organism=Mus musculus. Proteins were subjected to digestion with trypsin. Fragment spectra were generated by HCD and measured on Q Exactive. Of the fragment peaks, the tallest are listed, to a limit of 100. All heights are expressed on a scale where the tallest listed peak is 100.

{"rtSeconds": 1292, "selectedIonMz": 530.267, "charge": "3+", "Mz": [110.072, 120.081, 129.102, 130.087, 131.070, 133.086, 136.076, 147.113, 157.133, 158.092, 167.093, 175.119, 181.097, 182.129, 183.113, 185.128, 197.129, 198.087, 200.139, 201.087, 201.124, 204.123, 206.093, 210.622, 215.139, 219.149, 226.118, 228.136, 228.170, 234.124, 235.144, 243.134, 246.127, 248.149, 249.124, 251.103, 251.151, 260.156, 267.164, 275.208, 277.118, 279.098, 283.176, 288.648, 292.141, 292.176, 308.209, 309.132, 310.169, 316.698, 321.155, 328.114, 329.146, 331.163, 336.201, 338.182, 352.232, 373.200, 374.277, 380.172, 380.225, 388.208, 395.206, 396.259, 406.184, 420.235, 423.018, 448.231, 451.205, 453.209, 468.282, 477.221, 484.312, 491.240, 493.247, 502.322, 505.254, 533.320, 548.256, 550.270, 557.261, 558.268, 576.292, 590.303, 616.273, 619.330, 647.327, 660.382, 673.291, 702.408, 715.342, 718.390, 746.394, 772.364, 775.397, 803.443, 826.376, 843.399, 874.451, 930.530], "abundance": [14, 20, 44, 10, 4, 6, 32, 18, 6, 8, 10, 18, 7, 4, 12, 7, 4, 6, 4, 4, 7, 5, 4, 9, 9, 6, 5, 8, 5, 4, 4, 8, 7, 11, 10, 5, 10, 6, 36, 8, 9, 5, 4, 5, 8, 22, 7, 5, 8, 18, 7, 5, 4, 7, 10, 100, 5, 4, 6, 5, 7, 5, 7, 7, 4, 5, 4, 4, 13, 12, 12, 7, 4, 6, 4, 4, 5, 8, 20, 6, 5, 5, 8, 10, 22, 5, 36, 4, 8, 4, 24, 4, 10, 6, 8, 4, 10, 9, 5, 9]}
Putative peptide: VPH(cam)NAAVQVYDYR (prob. 55%); or (cam)-VPHNAAVQVYDYR (prob. 20%); or other (prob. 25%)
Observed mass: 1587.779 Da
Explained peaks, assuming the first: 175.12 (y1) | 338.18 (y2) | 453.21 (y3) | 616.27 (y4) | 715.34 (y5) | 843.40 (y6) | 197.13 (b2) | 505.25 (b4) | 576.29 (b5) | 288.65 (b5(2+)) | 647.33 (b6) | 746.39 (b7) | 874.45 (b8) | 158.09 (y1-17) | 321.16 (y2-17) | 826.38 (y6-17) | 373.20 (b3-18) | 619.33 (a6) | 406.18 (internal PH(cam)N) | 451.21 (internal H(cam)NAA) | 477.22 (internal PH(cam)NA) | 548.26 (internal PH(cam)NAA) | 110.07 (immonium H) | 136.08 (immonium Y)